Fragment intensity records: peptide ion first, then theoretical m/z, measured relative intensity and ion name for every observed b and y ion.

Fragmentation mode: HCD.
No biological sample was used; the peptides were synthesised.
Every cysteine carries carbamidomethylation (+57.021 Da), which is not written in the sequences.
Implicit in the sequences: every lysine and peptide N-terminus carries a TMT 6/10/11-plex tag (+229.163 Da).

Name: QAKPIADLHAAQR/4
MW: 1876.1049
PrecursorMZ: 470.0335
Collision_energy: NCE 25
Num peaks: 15
175.119 1 y1
291.659 18 y5++
303.178 1 y2
348.201 55 y6++
374.215 7 y3
393.766 6 b3++
445.252 28 y4
478.294 8 b9+++
498.834 2 b5++
501.973 4 b10+++
534.352 2 b6++
568.338 1 b12+++
582.311 6 y5
591.866 100 b7++
648.408 25 b8++

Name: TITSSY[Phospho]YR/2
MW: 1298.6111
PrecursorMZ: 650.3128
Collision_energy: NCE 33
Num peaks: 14
175.119 100 y1
331.218 84 b1
338.182 10 y2
444.302 58 b2
545.350 30 b3
581.212 4 y3
632.382 19 b4
668.244 10 y4
719.414 21 b5
755.276 18 y5
856.324 35 y6
962.443 21 b6
969.408 27 y7
1125.507 22 b7

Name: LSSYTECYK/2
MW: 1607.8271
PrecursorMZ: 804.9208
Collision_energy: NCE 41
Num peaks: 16
343.254 82 b1
376.276 100 y1
430.286 55 b2
517.318 58 b3
539.339 36 y2
680.382 35 b4
699.370 45 y3
781.429 28 b5
828.412 16 y4
910.472 23 b6
929.460 22 y5
1070.503 11 b7
1092.523 8 y6
1179.555 9 y7
1233.566 6 b8
1266.587 17 y8